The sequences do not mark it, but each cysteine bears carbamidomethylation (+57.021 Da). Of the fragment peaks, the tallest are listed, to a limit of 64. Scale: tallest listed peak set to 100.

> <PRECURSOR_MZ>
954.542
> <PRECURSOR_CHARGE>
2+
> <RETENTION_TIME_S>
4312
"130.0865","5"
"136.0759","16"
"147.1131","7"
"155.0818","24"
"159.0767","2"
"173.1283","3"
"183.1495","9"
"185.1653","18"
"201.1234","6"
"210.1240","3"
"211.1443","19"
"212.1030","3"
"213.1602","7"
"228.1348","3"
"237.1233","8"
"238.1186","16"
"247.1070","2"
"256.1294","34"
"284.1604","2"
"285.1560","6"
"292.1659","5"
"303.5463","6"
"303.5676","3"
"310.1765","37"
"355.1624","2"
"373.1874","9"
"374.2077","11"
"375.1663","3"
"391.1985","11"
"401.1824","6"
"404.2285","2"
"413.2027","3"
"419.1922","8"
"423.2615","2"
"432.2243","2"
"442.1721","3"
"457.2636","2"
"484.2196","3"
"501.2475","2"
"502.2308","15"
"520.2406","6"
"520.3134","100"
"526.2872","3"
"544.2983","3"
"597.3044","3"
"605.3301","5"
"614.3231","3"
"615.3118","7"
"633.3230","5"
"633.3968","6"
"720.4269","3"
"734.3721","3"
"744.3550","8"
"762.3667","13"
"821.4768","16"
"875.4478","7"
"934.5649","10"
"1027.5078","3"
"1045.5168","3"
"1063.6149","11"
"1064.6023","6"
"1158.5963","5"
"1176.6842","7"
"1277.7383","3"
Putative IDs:
#1 LVPGTYTLEITSIPLYK (0.99)
Calculated monoisotopic mass: 1907.0656 Da; Matched intensity: 70%; Cleavages seen: 12 of 16; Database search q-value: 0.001; Protein's organism: Equus caballus; Order taken from the database: L1-V2, P3-Y6
Labelled peaks:
130.09 y1-17
136.08 Imm-Y
147.11 y1
155.08 internal PG
159.08 internal GT
173.13 internal SI-28
183.15 internal IP-28
185.17 a2
201.12 internal SI
211.14 internal IP
213.16 b2
238.12 internal PGT-18
256.13 internal PGT
292.17 y2-18
310.18 y2
374.21 internal PLY
419.19 internal PGTY
423.26 y3
457.26 internal TLEI
520.24 internal PGTYT
520.31 y4
633.32 internal PGTYTL
633.40 y5
720.43 y6
821.48 y7
934.56 y8
1063.61 y9
1176.68 y10
1277.74 y11

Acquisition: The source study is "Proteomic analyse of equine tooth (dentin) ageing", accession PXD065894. Biological source: Equus caballus. Experimental condition: material: dentin. Proteolysis was carried out with trypsin. For these measurements the instrument was Q Exactive HF.